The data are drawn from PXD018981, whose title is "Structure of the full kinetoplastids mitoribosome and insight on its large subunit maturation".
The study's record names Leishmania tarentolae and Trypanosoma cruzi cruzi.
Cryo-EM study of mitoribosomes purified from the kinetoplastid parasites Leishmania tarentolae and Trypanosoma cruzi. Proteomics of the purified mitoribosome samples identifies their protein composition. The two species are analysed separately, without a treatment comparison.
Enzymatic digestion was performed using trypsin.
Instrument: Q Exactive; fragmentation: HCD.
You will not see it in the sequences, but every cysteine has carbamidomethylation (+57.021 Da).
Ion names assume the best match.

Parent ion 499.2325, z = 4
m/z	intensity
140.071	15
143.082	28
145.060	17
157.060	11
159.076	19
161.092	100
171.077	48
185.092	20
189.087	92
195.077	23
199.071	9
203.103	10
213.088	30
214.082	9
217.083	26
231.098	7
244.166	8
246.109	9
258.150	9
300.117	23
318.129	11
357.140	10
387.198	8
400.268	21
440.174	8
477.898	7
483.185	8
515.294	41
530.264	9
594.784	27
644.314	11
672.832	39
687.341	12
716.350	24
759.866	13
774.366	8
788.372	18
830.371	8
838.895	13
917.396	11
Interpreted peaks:
mz,ion
145.06,internal GS
159.08,internal TG
161.09,a2
171.08,b2-H2O
189.09,b2
199.07,internal SE-H2O
203.10,internal ET-CO
213.09,internal ET-H2O
217.08,internal SE
231.10,internal ET
244.17,y2
246.11,internal TGS
258.15,y4++
300.12,b3-H2O
318.13,b3
400.27,y3
477.90,y13+++
515.29,y4
530.26,y9++
594.78,y10++
644.31,y11++
672.83,y12++
687.34,y6
716.35,y13++
759.87,y14++
774.37,y7
788.37,y15++
830.37,y16-NH3++
838.90,y16++
917.40,b10-H2O
Hits:
1) TSETGSSGVERESGDDRPK (prob. 99%)
Modifications: none
Chemical formula: C77H128N26O36
Error: +1.2 ppm
Explained intensity: 83%
Bond coverage: 14 of 18
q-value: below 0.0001
Taxon: Leishmania tarentolae
Order not shown by the fragments: T1-S2, R11-E12, G14-D15, P18-K19